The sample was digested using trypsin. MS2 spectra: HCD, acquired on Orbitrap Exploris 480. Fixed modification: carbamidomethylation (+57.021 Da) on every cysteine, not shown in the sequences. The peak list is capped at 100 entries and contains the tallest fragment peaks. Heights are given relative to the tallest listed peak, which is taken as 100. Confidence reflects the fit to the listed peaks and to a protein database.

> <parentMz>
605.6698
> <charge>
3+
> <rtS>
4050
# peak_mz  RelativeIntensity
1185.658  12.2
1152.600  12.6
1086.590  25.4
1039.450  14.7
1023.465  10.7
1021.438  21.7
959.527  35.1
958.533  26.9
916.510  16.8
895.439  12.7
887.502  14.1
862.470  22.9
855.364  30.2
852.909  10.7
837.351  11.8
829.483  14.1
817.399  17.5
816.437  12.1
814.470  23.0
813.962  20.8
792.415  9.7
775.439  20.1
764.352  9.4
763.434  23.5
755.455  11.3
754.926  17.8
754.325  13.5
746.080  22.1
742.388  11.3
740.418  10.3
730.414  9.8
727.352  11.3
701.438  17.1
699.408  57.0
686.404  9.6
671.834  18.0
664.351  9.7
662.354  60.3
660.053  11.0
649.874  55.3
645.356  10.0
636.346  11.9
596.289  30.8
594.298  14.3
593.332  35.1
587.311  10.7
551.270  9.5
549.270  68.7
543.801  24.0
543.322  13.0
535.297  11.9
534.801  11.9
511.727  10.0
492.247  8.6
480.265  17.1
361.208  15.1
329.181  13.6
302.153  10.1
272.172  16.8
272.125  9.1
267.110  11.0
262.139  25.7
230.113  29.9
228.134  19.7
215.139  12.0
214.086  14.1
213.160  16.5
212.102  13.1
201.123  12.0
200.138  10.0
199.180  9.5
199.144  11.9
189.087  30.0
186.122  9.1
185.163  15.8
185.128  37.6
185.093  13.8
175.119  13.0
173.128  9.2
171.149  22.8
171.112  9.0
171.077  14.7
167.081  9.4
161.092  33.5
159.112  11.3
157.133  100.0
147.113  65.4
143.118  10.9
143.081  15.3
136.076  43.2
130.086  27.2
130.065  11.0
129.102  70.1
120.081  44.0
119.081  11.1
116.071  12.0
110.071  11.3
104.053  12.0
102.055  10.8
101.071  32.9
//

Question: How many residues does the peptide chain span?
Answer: The peptide has 17 residues.

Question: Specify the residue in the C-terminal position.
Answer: Lysine (K)

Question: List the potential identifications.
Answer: TSTQVLVQAADLRDAVK
Reliability: confident

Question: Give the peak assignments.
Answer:
y1: 147.113
y3 2+: 159.112
y8: 887.502
y9: 958.533
y10: 1086.590
y10 2+: 543.801
y11: 1185.658
y11 2+: 593.332
y12 2+: 649.874
y13 2+: 699.408
y14 2+: 763.434
y15 2+: 813.962
b2: 189.087
y1-H2O: 129.102
y1-NH3: 130.086
y14-NH3 2+: 754.926
b2-H2O: 171.077
b3-H2O: 272.125
a2: 161.092
a3: 262.139
TQV internal: 329.181
imm. Q: 101.071
y15 2+ 13C: 814.470
Probable co-eluting peptide: VVEHECTPSILGMVDK, charge 3, m/z 605.29; its peaks: b2 199.144, y3 361.208, y4 492.247, y5 549.270, y6 662.354, y7 775.439, b7 855.364, y8 862.470, y9 959.527, b9 1039.450